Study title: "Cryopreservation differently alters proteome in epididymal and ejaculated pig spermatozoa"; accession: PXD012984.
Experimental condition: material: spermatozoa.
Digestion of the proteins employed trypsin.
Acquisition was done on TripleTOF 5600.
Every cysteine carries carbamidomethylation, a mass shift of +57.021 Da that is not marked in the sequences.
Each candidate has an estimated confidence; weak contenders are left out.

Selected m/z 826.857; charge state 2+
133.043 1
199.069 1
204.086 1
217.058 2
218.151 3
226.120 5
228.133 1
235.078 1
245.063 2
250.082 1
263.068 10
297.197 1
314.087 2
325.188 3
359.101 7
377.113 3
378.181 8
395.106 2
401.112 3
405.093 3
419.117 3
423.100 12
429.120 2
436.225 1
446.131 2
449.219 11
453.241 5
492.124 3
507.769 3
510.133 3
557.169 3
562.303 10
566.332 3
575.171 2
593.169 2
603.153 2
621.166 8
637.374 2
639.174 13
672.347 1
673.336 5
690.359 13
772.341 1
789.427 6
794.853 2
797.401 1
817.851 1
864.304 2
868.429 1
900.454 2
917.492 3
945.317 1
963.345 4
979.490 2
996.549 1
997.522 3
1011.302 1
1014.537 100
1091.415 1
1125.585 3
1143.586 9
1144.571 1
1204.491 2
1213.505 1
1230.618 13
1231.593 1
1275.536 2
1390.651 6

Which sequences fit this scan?
M(ox)DCSEPQVQLACAK
Conf.: firm, 99%

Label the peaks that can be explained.
218.151 is y2, 378.181 is y3, 449.219 is y4, 562.303 is y5, 690.359 is y6, 789.427 is y7, 917.492 is y8, 1014.537 is y9, 507.769 is y9²⁺, 1143.586 is y10, 1230.618 is y11, 1390.651 is y12, 263.068 is b2, 423.100 is b3, 510.133 is b4, 639.174 is b5, 963.345 is b8, 1091.415 is b9, 1204.491 is b10, 1275.536 is b11, 673.336 is y6-NH3, 900.454 is y8-NH3, 997.522 is y9-NH3, 1125.585 is y10-H2O, 245.063 is b2-H2O, 359.101 is b3-CH4SO, 405.093 is b3-H2O, 446.131 is b4-CH4SO, 492.124 is b4-H2O, 621.166 is b5-H2O, 235.078 is a2, 395.106 is a3, 817.851 is prec-H2O²⁺, 226.120 is int(PQ), 228.133 is int(QV), 325.188 is int(PQV), 377.113 is int(CSE), 566.332 is int(PQVQL), 133.043 is imm C(cam)